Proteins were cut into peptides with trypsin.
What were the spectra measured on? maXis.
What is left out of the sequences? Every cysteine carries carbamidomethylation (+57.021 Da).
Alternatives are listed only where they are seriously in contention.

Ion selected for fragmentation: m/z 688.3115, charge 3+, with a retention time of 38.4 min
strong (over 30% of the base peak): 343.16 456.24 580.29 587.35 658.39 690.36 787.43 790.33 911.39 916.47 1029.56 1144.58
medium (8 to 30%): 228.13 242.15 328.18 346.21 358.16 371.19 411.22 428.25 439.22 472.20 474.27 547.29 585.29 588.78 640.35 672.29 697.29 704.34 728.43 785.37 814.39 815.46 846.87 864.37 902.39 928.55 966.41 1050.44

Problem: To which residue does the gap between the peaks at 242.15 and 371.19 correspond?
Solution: The observed gap, 129.04, agrees with the residue mass of glutamate (E), 129.04.

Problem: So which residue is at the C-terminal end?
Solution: It is lysine (K).

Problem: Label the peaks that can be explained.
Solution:
ion	m/z
b2	242.15
b3	371.19
y4	547.29
y12 2+	697.29
y13 2+	790.33
y14 2+	846.87
y7	864.37
y15-H2O 2+	902.39
y15 2+	911.39
y16-H2O 2+	966.41
y9	1050.44

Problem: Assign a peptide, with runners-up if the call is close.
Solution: LQEIWDEVGESDDERDK
Certainty: high, 99%
Also possible: none in contention